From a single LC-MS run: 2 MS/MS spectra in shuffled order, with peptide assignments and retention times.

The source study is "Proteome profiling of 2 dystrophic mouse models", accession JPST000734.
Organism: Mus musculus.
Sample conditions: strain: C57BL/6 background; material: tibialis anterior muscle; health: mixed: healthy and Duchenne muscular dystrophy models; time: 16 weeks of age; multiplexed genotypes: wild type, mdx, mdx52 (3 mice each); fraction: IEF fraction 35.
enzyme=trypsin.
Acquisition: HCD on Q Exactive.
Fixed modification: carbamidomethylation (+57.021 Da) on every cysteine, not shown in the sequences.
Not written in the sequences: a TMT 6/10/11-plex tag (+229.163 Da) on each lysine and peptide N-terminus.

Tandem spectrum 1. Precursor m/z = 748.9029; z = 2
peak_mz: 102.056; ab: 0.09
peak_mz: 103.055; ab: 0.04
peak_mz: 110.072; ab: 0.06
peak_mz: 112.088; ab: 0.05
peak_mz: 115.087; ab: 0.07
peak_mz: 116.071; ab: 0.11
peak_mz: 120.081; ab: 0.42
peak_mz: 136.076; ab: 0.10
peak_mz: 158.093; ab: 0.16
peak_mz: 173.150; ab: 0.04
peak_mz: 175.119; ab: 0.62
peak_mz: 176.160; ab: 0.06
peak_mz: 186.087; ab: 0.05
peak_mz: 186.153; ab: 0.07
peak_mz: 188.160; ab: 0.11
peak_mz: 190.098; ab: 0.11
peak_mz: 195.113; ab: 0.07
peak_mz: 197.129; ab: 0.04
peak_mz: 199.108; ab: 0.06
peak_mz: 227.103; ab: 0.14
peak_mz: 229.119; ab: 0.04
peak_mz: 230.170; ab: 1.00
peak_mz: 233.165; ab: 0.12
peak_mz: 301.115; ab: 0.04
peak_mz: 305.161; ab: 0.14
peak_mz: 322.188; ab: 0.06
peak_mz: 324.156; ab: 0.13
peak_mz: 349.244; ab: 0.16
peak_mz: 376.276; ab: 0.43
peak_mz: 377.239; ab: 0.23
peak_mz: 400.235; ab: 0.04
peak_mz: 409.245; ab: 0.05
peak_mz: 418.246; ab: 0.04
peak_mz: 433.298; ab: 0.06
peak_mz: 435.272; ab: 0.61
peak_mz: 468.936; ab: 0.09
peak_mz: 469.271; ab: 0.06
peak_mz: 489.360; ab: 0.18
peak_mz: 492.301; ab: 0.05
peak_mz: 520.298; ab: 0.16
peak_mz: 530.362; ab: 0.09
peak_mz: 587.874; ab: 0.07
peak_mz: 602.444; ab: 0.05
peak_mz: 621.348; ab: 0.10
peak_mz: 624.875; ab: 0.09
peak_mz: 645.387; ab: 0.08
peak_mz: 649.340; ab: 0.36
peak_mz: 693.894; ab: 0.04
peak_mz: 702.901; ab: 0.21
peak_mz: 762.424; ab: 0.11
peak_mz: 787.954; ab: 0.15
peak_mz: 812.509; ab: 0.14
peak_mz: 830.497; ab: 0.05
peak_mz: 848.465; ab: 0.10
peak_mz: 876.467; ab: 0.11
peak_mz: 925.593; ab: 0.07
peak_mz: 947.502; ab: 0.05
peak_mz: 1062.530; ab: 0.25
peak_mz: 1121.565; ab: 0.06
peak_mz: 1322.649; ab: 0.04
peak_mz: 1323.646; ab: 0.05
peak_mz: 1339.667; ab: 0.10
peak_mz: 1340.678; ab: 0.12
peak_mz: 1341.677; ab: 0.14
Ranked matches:
#1 FE[+14.0157]ELNADLFR | 90%
Assigned peaks:
- 102.056: Imm-E
- 112.088: Imm-R-NH3
- 120.081: Imm-F
- 158.093: y1-NH3
- 175.119: y1
- 186.087: internal NA
- 229.119: internal DL
- 230.170: tag ion
- 301.115: internal NAD
- 305.161: y2-NH3
- 322.188: y2
- 349.244: a1
- 377.239: b1
- 418.246: y3-NH3
- 435.272: y3
- 492.301: a2
- 520.298: b2
- 649.340: b3
- 762.424: b4
- 848.465: y7
- 876.467: b5
- 947.502: b6
- 1062.530: b7
Elution time: 57.0 minutes

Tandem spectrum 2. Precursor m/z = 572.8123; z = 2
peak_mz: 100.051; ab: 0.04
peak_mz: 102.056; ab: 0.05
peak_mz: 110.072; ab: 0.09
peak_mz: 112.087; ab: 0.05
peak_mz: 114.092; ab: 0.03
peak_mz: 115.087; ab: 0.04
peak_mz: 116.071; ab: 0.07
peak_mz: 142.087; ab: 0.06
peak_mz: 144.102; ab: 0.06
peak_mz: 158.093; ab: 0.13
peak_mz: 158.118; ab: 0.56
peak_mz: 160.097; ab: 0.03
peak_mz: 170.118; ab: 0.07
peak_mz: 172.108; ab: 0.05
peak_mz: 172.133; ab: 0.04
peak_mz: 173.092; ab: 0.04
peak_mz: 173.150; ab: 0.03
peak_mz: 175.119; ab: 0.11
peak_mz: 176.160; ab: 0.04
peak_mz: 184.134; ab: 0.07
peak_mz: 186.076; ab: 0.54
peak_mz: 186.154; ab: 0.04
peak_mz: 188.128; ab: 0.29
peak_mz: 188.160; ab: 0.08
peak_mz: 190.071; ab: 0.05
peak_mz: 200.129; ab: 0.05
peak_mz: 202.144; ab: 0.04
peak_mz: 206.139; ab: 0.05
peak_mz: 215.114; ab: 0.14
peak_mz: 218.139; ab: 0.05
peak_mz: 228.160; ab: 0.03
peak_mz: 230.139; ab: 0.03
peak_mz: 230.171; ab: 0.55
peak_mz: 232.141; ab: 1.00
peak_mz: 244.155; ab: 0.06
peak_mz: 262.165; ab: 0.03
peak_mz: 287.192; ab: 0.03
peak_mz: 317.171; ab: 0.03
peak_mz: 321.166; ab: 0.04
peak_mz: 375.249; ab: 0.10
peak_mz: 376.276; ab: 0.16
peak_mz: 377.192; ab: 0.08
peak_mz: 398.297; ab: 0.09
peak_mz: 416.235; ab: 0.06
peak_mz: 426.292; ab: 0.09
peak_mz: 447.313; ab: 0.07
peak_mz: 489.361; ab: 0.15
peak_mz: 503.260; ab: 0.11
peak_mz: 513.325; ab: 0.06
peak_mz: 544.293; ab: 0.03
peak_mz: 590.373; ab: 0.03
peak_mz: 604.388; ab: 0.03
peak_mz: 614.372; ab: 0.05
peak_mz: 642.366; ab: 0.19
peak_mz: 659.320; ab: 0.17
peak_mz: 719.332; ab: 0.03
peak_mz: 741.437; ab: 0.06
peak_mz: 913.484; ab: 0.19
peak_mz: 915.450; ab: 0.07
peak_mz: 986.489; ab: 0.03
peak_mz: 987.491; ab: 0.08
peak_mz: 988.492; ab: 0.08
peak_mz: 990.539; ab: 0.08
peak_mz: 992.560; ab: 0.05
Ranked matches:
#1 PVSEVGDGR | 99%
Assigned peaks:
- 102.056: Imm-E
- 112.087: Imm-R-NH3
- 158.093: y1-NH3
- 175.119: y1
- 215.114: y2-NH3
- 230.171: tag ion
- 232.141: y2
- 398.297: a2
- 426.292: b2
- 503.260: y5
- 513.325: b3
- 614.372: a4
- 642.366: b4
- 719.332: y7
- 741.437: b5
- 913.484: b7
Elution time: 23.8 minutes